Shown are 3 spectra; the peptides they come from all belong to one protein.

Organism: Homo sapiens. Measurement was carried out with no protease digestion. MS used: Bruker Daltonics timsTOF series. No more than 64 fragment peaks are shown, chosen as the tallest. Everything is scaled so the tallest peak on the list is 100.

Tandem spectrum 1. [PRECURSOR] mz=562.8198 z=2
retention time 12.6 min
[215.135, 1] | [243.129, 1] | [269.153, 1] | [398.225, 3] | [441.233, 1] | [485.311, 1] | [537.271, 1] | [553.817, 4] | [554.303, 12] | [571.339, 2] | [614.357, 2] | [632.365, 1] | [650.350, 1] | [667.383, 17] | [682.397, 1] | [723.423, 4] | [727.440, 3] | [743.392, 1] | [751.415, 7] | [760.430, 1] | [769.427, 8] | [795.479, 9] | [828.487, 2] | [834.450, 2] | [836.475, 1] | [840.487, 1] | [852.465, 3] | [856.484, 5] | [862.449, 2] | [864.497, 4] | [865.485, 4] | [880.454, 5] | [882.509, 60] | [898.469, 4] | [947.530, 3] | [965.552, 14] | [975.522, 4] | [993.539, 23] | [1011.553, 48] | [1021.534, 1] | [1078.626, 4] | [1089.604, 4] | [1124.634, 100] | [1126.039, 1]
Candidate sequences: {"LESKIREHL": "99%"}
Ions assigned: precursor at 1124.63; y7 at 882.51; y8 at 1011.55; b8 at 993.54; y5 at 667.38; a8 at 965.55; y4 at 554.30; y6 at 795.48; b7 at 856.48; precursor-18^2 at 553.82; y7-17 at 865.49; y7-18 at 864.50; b8-18 at 975.52; b6 at 727.44; a7 at 828.49; b5 at 571.34; y4-17 at 537.27; y5-17 at 650.35; a2 at 215.14; int SKIR at 485.31; b4-17 at 441.23; y2 at 269.15; b2 at 243.13

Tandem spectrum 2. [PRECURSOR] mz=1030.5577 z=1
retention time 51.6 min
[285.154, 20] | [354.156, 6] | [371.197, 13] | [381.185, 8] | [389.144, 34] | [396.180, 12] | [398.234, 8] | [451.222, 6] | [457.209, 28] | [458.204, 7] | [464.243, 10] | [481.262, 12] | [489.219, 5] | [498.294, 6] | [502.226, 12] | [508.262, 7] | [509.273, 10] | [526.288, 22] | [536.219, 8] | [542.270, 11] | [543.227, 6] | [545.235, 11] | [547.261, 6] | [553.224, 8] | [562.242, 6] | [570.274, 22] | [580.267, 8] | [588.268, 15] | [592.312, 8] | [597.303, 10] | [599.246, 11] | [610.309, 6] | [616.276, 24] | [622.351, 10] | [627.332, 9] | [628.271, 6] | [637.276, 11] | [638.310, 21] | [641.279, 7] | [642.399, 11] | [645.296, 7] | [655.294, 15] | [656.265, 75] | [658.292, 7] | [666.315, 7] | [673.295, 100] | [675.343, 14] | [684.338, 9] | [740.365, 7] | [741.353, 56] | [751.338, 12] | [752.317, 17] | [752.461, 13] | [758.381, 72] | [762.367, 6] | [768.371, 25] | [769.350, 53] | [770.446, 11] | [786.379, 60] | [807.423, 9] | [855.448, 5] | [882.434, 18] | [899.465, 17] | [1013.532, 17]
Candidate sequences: {"MEQLNGILL": "99%"}
Ions assigned: b6 at 673.30; b6-17 at 656.27; a7 at 758.38; b7 at 786.38; b7-17 at 769.35; b3 at 389.14; b7-18 at 768.37; b5 at 616.28; int LNG at 285.15; b8-17 at 882.43; precursor-17 at 1013.53; b8 at 899.47; b6-18 at 655.29; int EQL at 371.20; b4 at 502.23; b5-17 at 599.25; int LNGI at 398.23; a6 at 645.30

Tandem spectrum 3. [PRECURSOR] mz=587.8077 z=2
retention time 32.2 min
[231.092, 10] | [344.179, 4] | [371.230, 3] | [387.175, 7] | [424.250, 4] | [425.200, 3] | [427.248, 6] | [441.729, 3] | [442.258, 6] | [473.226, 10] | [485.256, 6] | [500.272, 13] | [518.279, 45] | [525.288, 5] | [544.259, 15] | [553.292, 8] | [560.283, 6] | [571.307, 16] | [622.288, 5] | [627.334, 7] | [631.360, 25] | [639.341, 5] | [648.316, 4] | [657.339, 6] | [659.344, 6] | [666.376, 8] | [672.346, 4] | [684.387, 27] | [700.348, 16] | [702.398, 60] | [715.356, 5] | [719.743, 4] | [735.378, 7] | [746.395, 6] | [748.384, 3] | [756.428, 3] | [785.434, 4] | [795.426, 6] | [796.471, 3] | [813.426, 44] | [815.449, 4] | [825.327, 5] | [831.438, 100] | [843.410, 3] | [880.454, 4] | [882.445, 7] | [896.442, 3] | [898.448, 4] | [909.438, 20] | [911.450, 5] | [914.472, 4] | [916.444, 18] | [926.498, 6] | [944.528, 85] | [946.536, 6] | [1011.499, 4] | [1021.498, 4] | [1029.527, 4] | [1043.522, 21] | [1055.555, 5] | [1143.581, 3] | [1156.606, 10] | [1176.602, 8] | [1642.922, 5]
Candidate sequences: {"TEIEALKEEL": "99%"}
Ions assigned: y7 at 831.44; y8 at 944.53; y6 at 702.40; y4 at 518.28; y7-18 at 813.43; y6-18 at 684.39; y5 at 631.36; b9 at 1043.52; b5 at 544.26; y4-18 at 500.27; b4 at 473.23; b2 at 231.09; int IEAL at 427.25; b6 at 657.34; int EALK at 442.26; y9-18 at 1055.56; b3 at 344.18; b8 at 914.47; b7 at 785.43; int LKE at 371.23
Apparently also in the isolation window: FLEQVHQLY, 2+, precursor 588.80. Ions: y4 at 560.28; y5 at 659.34; b7 at 882.45; y7 at 916.44; y8 at 1029.53

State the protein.
Keratin, type I cytoskeletal 18 (KRT18, P05783).

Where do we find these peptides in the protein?
LESKIREHL (108-116), TEIEALKEEL (201-210), MEQLNGILL (335-343).

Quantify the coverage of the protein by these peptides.
They account for 28 of the protein's 430 residues (7%).